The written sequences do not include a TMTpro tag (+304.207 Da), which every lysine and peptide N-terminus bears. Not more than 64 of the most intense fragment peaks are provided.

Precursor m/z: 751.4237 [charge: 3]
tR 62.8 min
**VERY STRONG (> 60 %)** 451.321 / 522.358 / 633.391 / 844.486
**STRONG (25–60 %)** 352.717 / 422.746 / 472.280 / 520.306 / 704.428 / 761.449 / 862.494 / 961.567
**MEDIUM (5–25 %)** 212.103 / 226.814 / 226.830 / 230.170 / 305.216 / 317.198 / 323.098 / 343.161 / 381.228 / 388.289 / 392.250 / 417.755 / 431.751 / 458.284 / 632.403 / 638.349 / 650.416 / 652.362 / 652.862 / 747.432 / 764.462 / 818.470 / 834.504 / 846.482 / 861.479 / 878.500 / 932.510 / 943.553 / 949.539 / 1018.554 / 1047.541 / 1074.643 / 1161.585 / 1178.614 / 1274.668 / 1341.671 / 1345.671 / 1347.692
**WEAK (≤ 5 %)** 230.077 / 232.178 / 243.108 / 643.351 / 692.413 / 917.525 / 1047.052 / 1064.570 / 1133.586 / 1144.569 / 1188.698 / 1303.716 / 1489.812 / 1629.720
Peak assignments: 230.077 internal ND, 243.108 internal NQ, 305.216 whole tag, 317.198 y3-NH3++, 343.161 internal LND, 392.250 b1, 451.321 y1, 520.306 b3, 522.358 y2, 632.403 y3-H2O, 633.391 b4, 650.416 y3, 704.428 b5, 747.432 y4-NH3, 761.449 b6, 764.462 y4, 834.504 a7, 844.486 b7-H2O, 861.479 y5-NH3, 862.494 b7, 878.500 y5, 932.510 y6-NH3, 943.553 b8-H2O, 949.539 y6, 961.567 b8, 1047.541 y7-NH3, 1064.570 y7, 1074.643 b9, 1161.585 y8-NH3, 1178.614 y8, 1188.698 b10, 1274.668 y9-NH3, 1303.716 b11
Interpretation: SGALAGTVLNDANNQAK
P(correct): 0.99
Chemical formula: C83[13C]14H164N24[15N]4O32
Calculated monoisotopic mass: 2251.2418 Da
Error: +3.3 ppm
Matched intensity: 69%
Precursor neutral mass: 2251.249 Da

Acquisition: enzyme=trypsin. Mass spectrometer used: Orbitrap Fusion Lumos.